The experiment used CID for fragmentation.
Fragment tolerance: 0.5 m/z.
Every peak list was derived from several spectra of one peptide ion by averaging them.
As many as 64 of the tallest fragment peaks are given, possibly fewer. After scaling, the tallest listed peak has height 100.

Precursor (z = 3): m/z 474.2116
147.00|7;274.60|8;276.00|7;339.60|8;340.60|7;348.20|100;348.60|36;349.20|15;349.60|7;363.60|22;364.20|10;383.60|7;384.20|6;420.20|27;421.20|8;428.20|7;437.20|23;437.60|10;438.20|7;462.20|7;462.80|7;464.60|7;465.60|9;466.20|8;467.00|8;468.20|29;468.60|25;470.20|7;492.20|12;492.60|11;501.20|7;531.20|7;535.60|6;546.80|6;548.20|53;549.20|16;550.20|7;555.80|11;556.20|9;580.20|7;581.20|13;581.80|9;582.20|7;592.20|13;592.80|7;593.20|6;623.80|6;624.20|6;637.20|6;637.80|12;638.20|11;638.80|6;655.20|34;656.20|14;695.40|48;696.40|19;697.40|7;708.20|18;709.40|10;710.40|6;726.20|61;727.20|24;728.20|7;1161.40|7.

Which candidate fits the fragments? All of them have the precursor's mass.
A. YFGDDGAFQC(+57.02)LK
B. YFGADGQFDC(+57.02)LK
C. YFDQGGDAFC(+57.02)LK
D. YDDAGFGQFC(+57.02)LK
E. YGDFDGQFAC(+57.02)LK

Candidate A.

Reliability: high
Fragment ions: 147.00 [y(1)], 420.20 [y(3)], 548.20 [y(4)], 274.60 [y(4)++], 695.40 [y(5)], 348.20 [y(5)++], 383.60 [y(6)++], 470.20 [y(8)++], 555.80 [y(10)++], 655.20 [b(6)], 726.20 [b(7)], 363.60 [b(7)++], 437.20 [b(8)++], 501.20 [b(9)++], 1161.40 [b(10)], 581.20 [b(10)++], 637.80 [b(11)++], 531.20 [y(4)-NH3], 546.80 [y(10)-H2O++], 580.20 [b(5)-H2O], 637.20 [b(6)-H2O], 708.20 [b(7)-H2O], 428.20 [b(8)-H2O++], 492.20 [b(9)-H2O++], 468.20 [p-H2O+++], 421.20 [y(3) 13C], 549.20 [y(4) 13C], 656.20 [b(6) 13C], 696.40 [y(5) 13C], 727.20 [b(7) 13C]